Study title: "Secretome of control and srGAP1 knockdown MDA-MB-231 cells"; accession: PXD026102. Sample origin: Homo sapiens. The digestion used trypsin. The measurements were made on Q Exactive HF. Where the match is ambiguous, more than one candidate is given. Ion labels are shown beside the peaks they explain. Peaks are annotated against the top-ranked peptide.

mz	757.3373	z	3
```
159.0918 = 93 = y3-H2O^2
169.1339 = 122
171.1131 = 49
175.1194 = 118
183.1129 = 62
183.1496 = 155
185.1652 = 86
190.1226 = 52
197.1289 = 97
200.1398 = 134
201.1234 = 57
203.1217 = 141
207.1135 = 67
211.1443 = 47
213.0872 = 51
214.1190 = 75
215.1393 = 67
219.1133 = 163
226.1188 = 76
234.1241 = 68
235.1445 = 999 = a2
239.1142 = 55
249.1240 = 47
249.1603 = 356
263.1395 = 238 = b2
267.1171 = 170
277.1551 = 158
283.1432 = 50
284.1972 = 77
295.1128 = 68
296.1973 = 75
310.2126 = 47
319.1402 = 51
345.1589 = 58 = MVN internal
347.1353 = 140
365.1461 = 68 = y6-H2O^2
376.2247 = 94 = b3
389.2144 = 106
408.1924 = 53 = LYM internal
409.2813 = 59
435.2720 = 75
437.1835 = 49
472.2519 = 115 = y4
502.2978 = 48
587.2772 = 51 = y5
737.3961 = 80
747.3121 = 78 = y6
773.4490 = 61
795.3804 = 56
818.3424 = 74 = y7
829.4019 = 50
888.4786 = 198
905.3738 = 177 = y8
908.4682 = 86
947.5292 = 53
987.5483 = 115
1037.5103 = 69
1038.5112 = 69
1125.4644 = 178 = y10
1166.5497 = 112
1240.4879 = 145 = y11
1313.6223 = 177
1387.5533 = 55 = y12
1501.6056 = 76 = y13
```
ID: YVLYMVNFDGYSAC[Carbamidomethyl]DHTSK
Chance of being right: 99%
Modifications: carbamidomethylation on C14
Explained intensity: 36%
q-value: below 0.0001
From protein: Ephrin-A5 (EFNA5, P52803)
Residues: 77-95
Protein's organism: Homo sapiens
Precursor neutral mass: 2268.990 Da
Order taken from the database: Y1-V2, Y4-V6, G10-Y11, H16-K19
Apparently also in the isolation window: AKFEELNMDLFR, 2+, precursor 756.88. Ions: 175.1194 y1, 200.1398 b2, 435.2720 y3, 795.3804 y6, 908.4682 y7, 1037.5103 y8, 1166.5497 y9, 1313.6223 y10